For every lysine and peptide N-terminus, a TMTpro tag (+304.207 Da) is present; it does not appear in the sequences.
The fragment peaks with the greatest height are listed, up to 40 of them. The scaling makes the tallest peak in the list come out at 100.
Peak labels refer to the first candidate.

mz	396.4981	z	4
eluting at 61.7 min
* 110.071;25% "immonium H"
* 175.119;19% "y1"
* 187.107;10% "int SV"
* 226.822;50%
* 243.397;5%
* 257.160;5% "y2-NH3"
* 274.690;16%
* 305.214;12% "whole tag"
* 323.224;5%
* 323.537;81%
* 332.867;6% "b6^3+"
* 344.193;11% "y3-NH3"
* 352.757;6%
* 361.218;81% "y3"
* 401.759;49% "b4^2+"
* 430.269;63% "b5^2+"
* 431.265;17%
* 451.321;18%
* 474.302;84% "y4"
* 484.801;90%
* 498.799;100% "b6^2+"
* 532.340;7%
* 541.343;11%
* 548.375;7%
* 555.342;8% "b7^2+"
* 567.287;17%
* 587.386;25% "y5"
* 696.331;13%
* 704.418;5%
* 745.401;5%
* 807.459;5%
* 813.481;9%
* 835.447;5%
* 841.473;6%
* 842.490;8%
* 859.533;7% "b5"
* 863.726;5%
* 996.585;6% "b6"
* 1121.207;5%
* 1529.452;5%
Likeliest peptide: IRIDGHLISVR
Confidence: 99%
PTMs: only the fixed ones | Chemical formula: C64[13C]7H124N20[15N]2O18 | Calculated mass: 1581.9639 Da | Error: -0.4 ppm | Bond coverage: 6 of 10 | Stretches of unproven order: I1-D4, S9-V10

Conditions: Digested with trypsin. Measured on Orbitrap Fusion Lumos.